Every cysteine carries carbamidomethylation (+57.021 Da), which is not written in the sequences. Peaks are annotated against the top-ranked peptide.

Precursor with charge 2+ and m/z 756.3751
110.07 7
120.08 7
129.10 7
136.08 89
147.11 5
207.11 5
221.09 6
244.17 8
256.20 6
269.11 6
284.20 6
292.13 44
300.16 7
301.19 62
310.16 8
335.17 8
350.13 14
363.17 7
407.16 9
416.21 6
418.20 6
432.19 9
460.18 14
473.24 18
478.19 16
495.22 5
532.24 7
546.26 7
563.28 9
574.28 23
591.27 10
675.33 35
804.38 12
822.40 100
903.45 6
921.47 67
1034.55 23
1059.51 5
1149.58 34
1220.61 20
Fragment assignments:
* 147.11 = y1
* 244.17 = y2
* 301.19 = y3
* 416.21 = y4
* 473.24 = y5
* 574.28 = y6
* 675.33 = y7
* 822.40 = y8
* 921.47 = y9
* 1034.55 = y10
* 1149.58 = y11
* 1220.61 = y12
* 292.13 = b3
* 363.17 = b4
* 478.19 = b5
* 591.27 = b6
* 129.10 = y1-H2O
* 804.38 = y8-H2O
* 903.45 = y9-H2O
* 460.18 = b5-H2O
* 335.17 = a4
* 563.28 = a6
* 221.09 = internal GY
* 300.16 = internal ADL
* 350.13 = internal YAD
* 407.16 = internal GYAD
* 120.08 = imm(F)
* 136.08 = imm(Y)
Top candidate: AGYADLVFTTGDGPK, very strong
Modifications: none | Theoretical neutral mass: 1510.7304 Da | Matched intensity: 90% | Bond coverage: 12 of 14 | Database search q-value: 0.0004 | Residues the ladder does not order: A1-Y3

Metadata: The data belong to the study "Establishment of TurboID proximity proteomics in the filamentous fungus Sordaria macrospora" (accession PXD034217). The sample was sourced from Sordaria macrospora. Sample conditions: material: mycelium; medium: Sordaria Westergaard's medium with 50 nM biotin and 40 mg/L arginine; time: 4 days growth; treatment: biotin boost 10 µM, 30 min; extract: biotin affinity purification (Strep-Tactin). Enzymatic digestion was performed using trypsin. Instrument: Q Exactive HF. Note that fragments of known charge are reported as if singly charged.